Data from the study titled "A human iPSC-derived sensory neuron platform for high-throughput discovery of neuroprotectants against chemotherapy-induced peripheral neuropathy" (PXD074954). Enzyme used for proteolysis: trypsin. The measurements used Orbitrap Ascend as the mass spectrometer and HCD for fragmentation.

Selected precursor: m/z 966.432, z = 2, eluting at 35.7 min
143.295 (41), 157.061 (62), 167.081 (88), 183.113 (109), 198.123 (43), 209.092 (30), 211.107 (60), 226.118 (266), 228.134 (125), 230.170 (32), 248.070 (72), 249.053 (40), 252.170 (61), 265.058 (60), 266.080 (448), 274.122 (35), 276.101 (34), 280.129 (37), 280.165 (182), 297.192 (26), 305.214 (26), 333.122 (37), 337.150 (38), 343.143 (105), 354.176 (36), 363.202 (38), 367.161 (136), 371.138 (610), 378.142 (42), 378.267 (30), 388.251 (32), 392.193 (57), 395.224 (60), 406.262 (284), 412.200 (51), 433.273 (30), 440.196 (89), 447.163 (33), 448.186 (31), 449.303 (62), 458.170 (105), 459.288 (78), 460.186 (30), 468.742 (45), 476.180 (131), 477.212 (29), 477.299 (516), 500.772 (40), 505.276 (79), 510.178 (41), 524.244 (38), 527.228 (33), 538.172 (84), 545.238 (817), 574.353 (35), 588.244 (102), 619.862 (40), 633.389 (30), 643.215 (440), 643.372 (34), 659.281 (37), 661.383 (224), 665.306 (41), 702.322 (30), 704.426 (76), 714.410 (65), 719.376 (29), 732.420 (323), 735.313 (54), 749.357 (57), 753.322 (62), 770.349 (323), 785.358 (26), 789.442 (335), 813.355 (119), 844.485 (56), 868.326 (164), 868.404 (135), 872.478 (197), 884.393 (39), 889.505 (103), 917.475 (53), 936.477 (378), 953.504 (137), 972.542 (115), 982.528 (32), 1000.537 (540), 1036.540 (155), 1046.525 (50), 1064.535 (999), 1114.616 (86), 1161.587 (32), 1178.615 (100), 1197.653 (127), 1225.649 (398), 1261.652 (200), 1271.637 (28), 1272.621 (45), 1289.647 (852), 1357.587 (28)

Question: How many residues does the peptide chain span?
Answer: Residue count: 15.

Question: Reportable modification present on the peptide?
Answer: Yes, it carries a TMTpro tag on the N-terminus, oxidation on M7, phosphorylation on S12 and carbamidomethylation on C14.

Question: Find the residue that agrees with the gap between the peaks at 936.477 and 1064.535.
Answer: Gap of 128.058 observed, consistent with residue mass 128.059 for glutamine (Q).

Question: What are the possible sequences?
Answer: (+304.21)-TAPSAGM(+15.99)QPQPS(+79.97)LC(+57.02)S [99%]

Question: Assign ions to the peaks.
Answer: 1064.535 = b8, 1289.647 = b10, 545.238 = y5-H3PO4, 1000.537 = b8-CH4SO, 477.299 = b2, 266.080 = y2, 643.215 = y5, 1225.649 = b10-CH4SO, 936.477 = b7, 789.442 = b6, 732.420 = b5, 770.349 = y7-H3PO4, 406.262 = b1, 226.118 = internal QP, 661.383 = b4, 1261.652 = a10, 872.478 = b7-CH4SO, 868.326 = y7, 1036.540 = a8, 588.244 = internal PSAGM(+15.99)Q, 538.172 = internal PS(+79.97)LC(+57.02), 459.288 = b2-H2O, 704.426 = a5, 248.070 = y2-H2O, 714.410 = b5-H2O, 449.303 = a2, 265.058 = internal PS(+79.97), 1046.525 = b8-H2O, 1272.621 = b10-NH3, 198.123 = internal QP-CO, 378.142 = internal PS(+79.97)L, 333.122 = internal GM(+15.99)Q, 354.176 = internal QPQ, 574.353 = b3, 274.122 = internal LC(+57.02), 276.101 = internal M(+15.99)Q, 643.372 = b4-H2O, 1161.587 = b9, 448.186 = y4-H3PO4, 460.186 = internal PSAGM(+15.99), 378.267 = a1, 633.389 = a4, 1271.637 = b10-H2O, 1357.587 = y13-H3PO4, 305.214 = intact tag

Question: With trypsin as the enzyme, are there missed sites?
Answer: No site was missed.

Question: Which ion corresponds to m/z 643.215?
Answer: The peak at m/z 643.215 is y5: the last 5 residues (PSLCS), charge 1+.

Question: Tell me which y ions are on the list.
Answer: y2, y5 and y7.

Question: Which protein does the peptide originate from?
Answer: Calcium/calmodulin-dependent protein kinase type II subunit gamma (CAMK2G, Q13555), residues 408 to 422.